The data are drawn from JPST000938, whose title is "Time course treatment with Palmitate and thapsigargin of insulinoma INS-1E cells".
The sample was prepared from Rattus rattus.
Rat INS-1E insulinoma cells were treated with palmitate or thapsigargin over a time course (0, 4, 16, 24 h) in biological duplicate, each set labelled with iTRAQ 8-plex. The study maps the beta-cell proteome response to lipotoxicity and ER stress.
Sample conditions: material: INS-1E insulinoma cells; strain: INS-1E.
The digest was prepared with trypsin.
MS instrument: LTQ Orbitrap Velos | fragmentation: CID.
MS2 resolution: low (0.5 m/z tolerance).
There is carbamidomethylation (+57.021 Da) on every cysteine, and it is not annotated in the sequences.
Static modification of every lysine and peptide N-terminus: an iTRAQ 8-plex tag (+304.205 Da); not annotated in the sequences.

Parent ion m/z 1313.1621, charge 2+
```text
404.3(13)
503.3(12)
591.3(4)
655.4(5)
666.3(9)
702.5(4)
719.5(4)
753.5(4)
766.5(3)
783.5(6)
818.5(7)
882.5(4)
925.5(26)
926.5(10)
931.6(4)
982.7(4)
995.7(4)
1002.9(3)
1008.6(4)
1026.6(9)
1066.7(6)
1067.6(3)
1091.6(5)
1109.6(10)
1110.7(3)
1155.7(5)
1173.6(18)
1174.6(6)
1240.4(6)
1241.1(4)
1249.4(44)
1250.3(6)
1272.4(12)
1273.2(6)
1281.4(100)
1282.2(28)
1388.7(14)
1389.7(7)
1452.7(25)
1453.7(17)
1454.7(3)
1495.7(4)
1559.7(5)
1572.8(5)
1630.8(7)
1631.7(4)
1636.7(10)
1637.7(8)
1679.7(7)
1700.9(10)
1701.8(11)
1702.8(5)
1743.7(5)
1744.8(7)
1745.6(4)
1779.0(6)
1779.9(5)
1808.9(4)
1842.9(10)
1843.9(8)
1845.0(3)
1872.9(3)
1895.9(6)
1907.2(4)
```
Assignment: VVYSGDTM(+15.99)PCEALVQM(+15.99)GK
Assignment confidence: very high, 99%
PTMs: oxidation on M8 and oxidation on M16 | Elemental formula: C98[13C]14H185N27[15N]2O36S3 | Theoretical neutral mass: 2624.3110 Da | Mass error: -0.5 ppm | Matched intensity: 43% | Cleavages seen: 12 of 17 | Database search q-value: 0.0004 | Neutral mass: 2624.310 Da
Explained peaks: b1 = 404.3 | b2 = 503.3 | y3 = 655.4 | b3 = 666.3 | b4 = 753.5 | y4-17 = 766.5 | y4 = 783.5 | y5 = 882.5 | b6 = 925.5 | b6 iso1 = 926.5 | y6 = 995.7 | b7-18 = 1008.6 | b7 = 1026.6 | y7 = 1066.7 | y7 iso1 = 1067.6 | b8-18 = 1155.7 | b8 = 1173.6 | b8 iso1 = 1174.6 | y10 = 1452.7 | y10 iso1 = 1453.7 | b11 = 1559.7 | b12 = 1630.8 | b12 iso1 = 1631.7 | y12 = 1700.9 | y12 iso1 = 1701.8 | b13 = 1743.7 | b13 iso1 = 1744.8 | b14 = 1842.9 | b14 iso1 = 1843.9 | y14 = 1872.9